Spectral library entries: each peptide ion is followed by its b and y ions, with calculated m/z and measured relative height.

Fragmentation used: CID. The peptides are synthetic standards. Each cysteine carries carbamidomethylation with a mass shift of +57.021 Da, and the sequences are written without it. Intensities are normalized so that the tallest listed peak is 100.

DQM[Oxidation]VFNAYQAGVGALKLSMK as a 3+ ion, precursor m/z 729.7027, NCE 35
244.09 <9> = b2
278.15 <1> = y2
360.23 <1> = y6++
365.19 <1> = y3
391.13 <12> = b3
424.26 <1> = y8++
478.27 <2> = y4
490.20 <7> = b4
502.30 <2> = y10++
537.82 <1> = y11++
606.36 <2> = y5
637.27 <5> = b5
683.38 <10> = y13++
718.90 <24> = y14++
751.31 <1> = b6
775.92 <33> = y15++
790.49 <3> = y7
822.35 <4> = b7
847.51 <4> = y8
849.46 <100> = y16++
855.42 <3> = b16++
898.99 <58> = y17++
946.58 <2> = y9
955.48 <3> = b18++
972.51 <85> = y18++
985.41 <2> = b8
1003.60 <3> = y10
1021.00 <3> = b19++
1036.54 <1> = y19++
1074.63 <1> = y11
1113.47 <1> = b9
1184.50 <1> = b10
1202.69 <1> = y12
1241.53 <1> = b11
1340.59 <1> = b12
1365.76 <1> = y13
1397.62 <1> = b13
1468.65 <1> = b14
1550.84 <1> = y15
1581.74 <1> = b15

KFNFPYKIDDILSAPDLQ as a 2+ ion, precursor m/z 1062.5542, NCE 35
375.19 <1> = y3
390.21 <1> = b3
472.24 <53> = y4
537.28 <7> = b4
543.28 <12> = y5
577.31 <1> = b9++
630.31 <6> = y6
634.33 <1> = b5
634.82 <1> = b10++
664.36 <1> = y12++
691.36 <2> = b11++
743.39 <7> = y7
747.90 <3> = b12++
791.42 <3> = b13++
794.42 <1> = y14++
797.40 <9> = b6
826.94 <11> = b14++
856.48 <9> = y8
875.46 <3> = b15++
925.49 <9> = b7
932.98 <64> = b16++
971.50 <7> = y9
989.52 <62> = b17++
998.51 <5> = y17++
1038.58 <9> = b8
1086.53 <1> = y10
1153.60 <18> = b9
1199.62 <2> = y11
1268.63 <23> = b10
1327.71 <3> = y12
1381.72 <25> = b11
1490.77 <1> = y13
1494.80 <48> = b12
1581.83 <23> = b13
1587.83 <12> = y14
1652.87 <100> = b14
1734.89 <3> = y15
1749.92 <1> = b15
1848.94 <1> = y16
1864.95 <1> = b16
1978.03 <1> = b17
1996.01 <1> = y17

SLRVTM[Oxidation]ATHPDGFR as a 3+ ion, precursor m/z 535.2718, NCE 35
161.60 <1> = y2++
175.12 <3> = y1
179.12 <1> = b3++
190.11 <1> = y3++
201.12 <5> = b2
279.17 <1> = b5++
296.15 <10> = y5++
322.19 <1> = y2
352.69 <3> = b6++
357.22 <6> = b3
364.68 <11> = y6++
379.21 <25> = y3
388.21 <3> = b7++
415.20 <4> = y7++
438.73 <7> = b8++
456.29 <9> = b4
494.24 <13> = y4
507.26 <41> = b9++
524.24 <16> = y9++
555.79 <2> = b10++
557.34 <3> = b5
591.29 <100> = y5
613.30 <9> = b11++
624.30 <9> = y11++
702.35 <7> = y12++
704.38 <4> = b6
715.35 <10> = b13++
728.35 <13> = y6
775.41 <8> = b7
829.40 <3> = y7
876.46 <15> = b8
900.43 <1> = y8
1013.52 <4> = b9
1047.47 <1> = y9

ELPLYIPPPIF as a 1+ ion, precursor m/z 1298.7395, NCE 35
376.22 <1> = y3
453.27 <1> = b4
473.28 <12> = y4
570.33 <100> = y5
616.33 <2> = b5
683.41 <3> = y6
729.42 <7> = b6
826.47 <2> = b7
846.48 <1> = y7
923.52 <1> = b8
959.56 <1> = y8
1020.58 <1> = b9
1056.61 <4> = y9
1133.66 <7> = b10

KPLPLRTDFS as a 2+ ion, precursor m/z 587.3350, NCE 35
226.15 <8> = b2
253.12 <3> = y2
275.19 <1> = b5++
313.15 <1> = y5++
339.24 <12> = b3
353.24 <1> = b6++
368.15 <1> = y3
403.77 <1> = b7++
418.22 <12> = y7++
436.29 <1> = b4
461.28 <45> = b8++
469.19 <1> = y4
474.76 <6> = y8++
523.29 <20> = y9++
534.81 <22> = b9++
549.38 <2> = b5
625.29 <3> = y5
705.48 <2> = b6
738.38 <2> = y6
806.52 <1> = b7
835.43 <100> = y7
921.55 <4> = b8
948.51 <32> = y8
1045.57 <59> = y9
1068.62 <1> = b9

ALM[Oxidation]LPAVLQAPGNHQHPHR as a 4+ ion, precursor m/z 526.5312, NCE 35
175.12 <1> = y1
185.13 <3> = b2
205.12 <1> = y3++
271.14 <1> = y6+++
309.15 <1> = y7+++
312.18 <1> = y2
328.16 <1> = y8+++
332.16 <7> = b3
360.51 <17> = y9+++
384.19 <5> = y10+++
406.21 <1> = y6++
409.23 <3> = y3
426.88 <6> = y11+++
445.25 <8> = b4
463.23 <3> = y7++
464.57 <23> = y12+++
491.74 <4> = y8++
497.60 <2> = y13+++
521.27 <1> = y14+++
540.27 <100> = y9++
542.30 <2> = b5
546.29 <1> = y4
553.63 <42> = y15+++
565.63 <1> = b16+++
575.78 <27> = y10++
591.32 <41> = y16+++
597.98 <1> = b17+++
613.34 <6> = b6
640.33 <82> = y17+++
674.35 <2> = y5
696.36 <11> = y12++
712.41 <32> = b7
715.38 <1> = b14++
745.89 <3> = y13++
779.41 <1> = b15++
781.41 <1> = y14++
811.41 <1> = y6
825.49 <6> = b8
829.93 <15> = y15++
886.48 <1> = y16++
896.47 <1> = b17++
925.45 <1> = y7
953.55 <2> = b9
982.47 <1> = y8
1024.59 <2> = b10
1079.52 <1> = y9
1121.64 <1> = b11

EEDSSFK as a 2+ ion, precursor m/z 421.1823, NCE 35
147.11 <20> = y1
234.63 <1> = y4++
259.09 <3> = b2
292.14 <3> = y5++
294.18 <51> = y2
356.66 <9> = y6++
374.12 <3> = b3
381.21 <100> = y3
461.15 <1> = b4
468.25 <54> = y4
548.18 <1> = b5
583.27 <62> = y5
695.25 <3> = b6
712.31 <2> = y6

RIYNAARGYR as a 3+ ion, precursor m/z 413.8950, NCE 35
175.12 <26> = y1
198.11 <2> = y3++
217.13 <2> = b3++
270.19 <9> = b2
274.15 <4> = b4++
276.16 <5> = y4++
309.67 <5> = b5++
311.67 <7> = y5++
338.18 <13> = y2
345.19 <2> = b6++
347.19 <6> = y6++
395.20 <71> = y3
404.21 <38> = y7++
423.24 <12> = b7++
433.26 <21> = b3
451.75 <6> = b8++
485.75 <71> = y8++
533.28 <54> = b9++
542.29 <100> = y9++
547.30 <52> = b4
551.30 <2> = y4
618.34 <31> = b5
622.34 <1> = y5
689.37 <6> = b6
693.38 <1> = y6
807.42 <1> = y7
970.49 <1> = y8